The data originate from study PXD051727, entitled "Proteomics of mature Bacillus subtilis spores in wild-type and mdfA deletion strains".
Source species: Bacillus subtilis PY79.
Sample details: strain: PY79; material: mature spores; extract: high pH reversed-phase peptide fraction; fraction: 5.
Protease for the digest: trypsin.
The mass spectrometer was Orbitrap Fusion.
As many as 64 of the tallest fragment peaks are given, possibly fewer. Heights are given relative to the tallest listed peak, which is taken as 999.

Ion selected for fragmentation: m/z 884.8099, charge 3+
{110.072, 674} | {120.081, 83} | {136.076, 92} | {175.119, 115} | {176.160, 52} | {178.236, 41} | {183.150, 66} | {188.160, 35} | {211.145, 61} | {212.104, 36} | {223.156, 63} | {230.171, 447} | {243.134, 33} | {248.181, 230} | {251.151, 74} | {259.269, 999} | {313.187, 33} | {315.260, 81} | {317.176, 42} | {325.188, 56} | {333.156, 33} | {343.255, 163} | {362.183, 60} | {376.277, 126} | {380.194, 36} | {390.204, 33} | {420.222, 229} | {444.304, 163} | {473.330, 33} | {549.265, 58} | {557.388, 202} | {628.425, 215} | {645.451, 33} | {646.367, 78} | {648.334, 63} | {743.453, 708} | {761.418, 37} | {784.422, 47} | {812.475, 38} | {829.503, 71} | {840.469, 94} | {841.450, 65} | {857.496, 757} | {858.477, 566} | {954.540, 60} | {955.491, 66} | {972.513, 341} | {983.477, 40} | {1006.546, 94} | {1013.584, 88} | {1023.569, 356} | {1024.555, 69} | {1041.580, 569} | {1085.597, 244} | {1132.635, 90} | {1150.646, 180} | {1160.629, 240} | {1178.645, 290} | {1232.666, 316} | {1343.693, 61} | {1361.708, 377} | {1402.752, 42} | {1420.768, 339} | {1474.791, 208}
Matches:
#1 [+229.1629]-ITLAN[+0.9840]NPSHLEFINPIVEGSTR | high, 98%
Molecular formula: C115[13C]4H191N30[15N]O37
Calculated mass: 2651.4122 Da
Matched intensity: 82%
Bond coverage: 19 of 21
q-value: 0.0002
Protein's organism: Bacillus subtilis
Precursor neutral mass: 2651.408 Da
Residues the ladder does not order: G19-T21
Fragment annotation: 110.072 = imm H | 120.081 = imm F | 175.119 = y(1) | 183.150 = internal PI-CO | 211.145 = internal PI | 212.104 = internal NP | 223.156 = internal HL-CO | 230.171 = cleaved tag | 243.134 = internal LE | 251.151 = internal HL | 315.260 = a(1) | 325.188 = internal INP | 343.255 = b(1) | 362.183 = internal HLE-H2O | 380.194 = internal HLE | 390.204 = internal LEF | 420.222 = y(4) | 444.304 = b(2) | 549.265 = y(5) | 557.388 = b(3) | 628.425 = b(4) | 646.367 = b(10)++ | 648.334 = y(6) | 743.453 = b(5) | 761.418 = y(7) | 784.422 = b(12)++ | 829.503 = a(6) | 840.469 = b(6)-NH3 | 841.450 = y(8)-NH3 | 857.496 = b(6) | 858.477 = y(8) | 954.540 = b(7) | 955.491 = y(17)++ | 972.513 = y(9) | 1013.584 = a(8) | 1023.569 = b(8)-H2O | 1024.555 = b(8)-NH3 | 1041.580 = b(8) | 1085.597 = y(10) | 1150.646 = a(9) | 1160.629 = b(9)-H2O | 1178.645 = b(9) | 1232.666 = y(11) | 1343.693 = y(12)-H2O | 1361.708 = y(12) | 1402.752 = b(11)-H2O | 1420.768 = b(11) | 1474.791 = y(13)